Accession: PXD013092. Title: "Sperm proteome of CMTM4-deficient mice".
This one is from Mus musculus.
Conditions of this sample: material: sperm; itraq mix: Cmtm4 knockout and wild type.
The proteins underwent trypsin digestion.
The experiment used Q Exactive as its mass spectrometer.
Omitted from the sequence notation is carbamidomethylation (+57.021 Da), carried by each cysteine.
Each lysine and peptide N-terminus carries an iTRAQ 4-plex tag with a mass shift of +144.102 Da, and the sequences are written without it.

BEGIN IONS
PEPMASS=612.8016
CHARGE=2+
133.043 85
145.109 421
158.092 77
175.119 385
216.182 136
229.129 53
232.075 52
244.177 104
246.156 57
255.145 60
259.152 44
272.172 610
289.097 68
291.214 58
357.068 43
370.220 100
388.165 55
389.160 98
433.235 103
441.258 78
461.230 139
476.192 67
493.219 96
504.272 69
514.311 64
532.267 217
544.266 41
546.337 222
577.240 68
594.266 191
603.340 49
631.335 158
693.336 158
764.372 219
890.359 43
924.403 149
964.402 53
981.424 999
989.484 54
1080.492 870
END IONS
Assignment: VGCAVTSCAR (firm, 99%)
PTMs: only the fixed ones
Elemental formula: C45[13C]3H85N16[15N]O16S2
Monoisotopic mass: 1223.5873 Da
Explained intensity: 65%
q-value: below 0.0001
Taxon: Mus musculus
Precursor neutral mass: 1223.589 Da
Assigned peaks: 175.119 -> y1 | 246.156 -> y2 | 493.219 -> y4 | 594.266 -> y5 | 693.336 -> y6 | 764.372 -> y7 | 924.403 -> y8 | 981.424 -> y9 | 244.177 -> b1 | 461.230 -> b3 | 532.267 -> b4 | 631.335 -> b5 | 158.092 -> y1-17 | 229.129 -> y2-17 | 389.160 -> y3-17 | 476.192 -> y4-17 | 577.240 -> y5-17 | 964.402 -> y9-17 | 216.182 -> a1 | 433.235 -> a3 | 504.272 -> a4 | 603.340 -> a5 | 232.075 -> internal CA | 289.097 -> internal GCA | 388.165 -> internal GCAV | 133.043 -> imm(C(cam)) | 145.109 -> intact tag